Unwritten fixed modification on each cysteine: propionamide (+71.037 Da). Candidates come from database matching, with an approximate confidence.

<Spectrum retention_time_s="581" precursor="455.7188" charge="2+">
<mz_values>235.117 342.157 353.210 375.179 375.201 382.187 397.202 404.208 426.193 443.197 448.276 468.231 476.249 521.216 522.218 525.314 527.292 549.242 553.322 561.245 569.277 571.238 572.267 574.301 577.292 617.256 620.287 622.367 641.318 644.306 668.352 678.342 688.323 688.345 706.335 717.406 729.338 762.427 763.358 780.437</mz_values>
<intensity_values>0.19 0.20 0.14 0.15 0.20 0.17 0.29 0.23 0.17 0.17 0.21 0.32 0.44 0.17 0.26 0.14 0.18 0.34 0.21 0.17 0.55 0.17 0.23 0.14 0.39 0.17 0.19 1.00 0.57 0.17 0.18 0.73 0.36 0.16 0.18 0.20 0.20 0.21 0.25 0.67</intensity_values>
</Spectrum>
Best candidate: FGHTFCK (fairly confident)
Modified residues: only the fixed ones
Monoisotopic mass: 909.4167 Da
Share of listed intensity explained: 20%
Backbone bonds with an ion: 4 of 6
Measured neutral mass: 909.423 Da
Residues whose order the peaks leave open: F5-K7
Annotation:
y3+	468.231
y4+	569.277
y5+	706.335
y6+	763.358
y6++	382.187
b3+	342.157
y5-H2O+	688.323
b5-H2O+	572.267

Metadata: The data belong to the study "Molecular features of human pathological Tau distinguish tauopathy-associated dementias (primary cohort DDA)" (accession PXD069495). Species of origin: Homo sapiens. Conditions of this sample: material: cerebral cortex; clinical group: Alzheimer disease; extract: sarkosyl-insoluble fraction. Protein cleavage by trypsin. Source instrument: timsTOF Pro.